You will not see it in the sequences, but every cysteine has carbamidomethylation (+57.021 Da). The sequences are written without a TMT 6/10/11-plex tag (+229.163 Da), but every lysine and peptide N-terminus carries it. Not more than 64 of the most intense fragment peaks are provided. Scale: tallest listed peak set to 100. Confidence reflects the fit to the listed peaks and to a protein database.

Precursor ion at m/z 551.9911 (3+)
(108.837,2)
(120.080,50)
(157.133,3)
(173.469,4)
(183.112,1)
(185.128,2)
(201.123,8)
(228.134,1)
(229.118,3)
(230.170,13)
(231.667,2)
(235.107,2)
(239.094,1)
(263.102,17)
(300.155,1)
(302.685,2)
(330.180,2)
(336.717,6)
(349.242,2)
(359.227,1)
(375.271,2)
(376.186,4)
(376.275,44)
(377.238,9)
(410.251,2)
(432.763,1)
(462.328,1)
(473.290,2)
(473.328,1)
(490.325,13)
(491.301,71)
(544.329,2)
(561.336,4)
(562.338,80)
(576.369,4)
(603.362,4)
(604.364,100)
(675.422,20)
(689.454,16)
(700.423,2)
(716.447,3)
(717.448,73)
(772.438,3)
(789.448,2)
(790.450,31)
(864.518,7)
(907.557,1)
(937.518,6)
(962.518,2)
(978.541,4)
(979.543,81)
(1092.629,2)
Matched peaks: {"y1 +K": 376.275, "y2 +D": 491.301, "y3 +A": 562.338, "y4 +L": 675.422, "y5 +D": 790.450, "y6 +F": 937.518, "b1 +F": 377.238, "b2 +L": 490.325, "b3 +N": 604.364, "b4 +I": 717.448, "b5 +F": 864.518, "b6 +D": 979.543, "b7 +L": 1092.629, "y2-18": 473.290, "y3-18": 544.329, "y5-18": 772.438, "b4-17": 700.423, "b6-17": 962.518, "a1": 349.242, "a2": 462.328, "a3": 576.369, "a4": 689.454, "int LA-28": 157.133, "int LA": 185.128, "int DL-28": 201.123, "int LN": 228.134, "int DL": 229.118, "int FD-28": 235.107, "int FD": 263.102, "int DLA": 300.155, "int IFD": 376.186, "immonium F": 120.080, "tag ion": 230.170}
Matches:
1. FLNIFDLADK (secure, 99%)
PTMs: only the fixed ones; Precursor mass error: -1.7 ppm; Explained intensity: 94%; Bonds covered: 9 of 9; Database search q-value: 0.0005; Protein: NADPH--cytochrome P450 reductase (cprA, G0S5R5); Protein's organism: Chaetomium thermophilum; Neutral mass: 1652.951 Da; Stretches of unproven order: none

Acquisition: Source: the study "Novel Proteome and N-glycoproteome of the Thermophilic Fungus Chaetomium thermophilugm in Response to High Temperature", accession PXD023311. Derived from Thermochaetoides thermophila. Mycelium ground in liquid nitrogen, phenol extraction, trypsin digestion, TMT-10plex labelling, high-pH reversed-phase fractionation; HILIC glycopeptide enrichment with PNGase F deglycosylation; nanoLC-MS/MS data-dependent acquisition on Orbitrap. Sample conditions: strain: CGMCC 3.17990; material: mycelium; medium: CCM medium; time: 3 days growth; temperature: 30, 50 and 55 °C mixed in one TMT set; fraction: 16. Proteolysis: trypsin. Precursors were fragmented using HCD; instrument: Q Exactive Plus.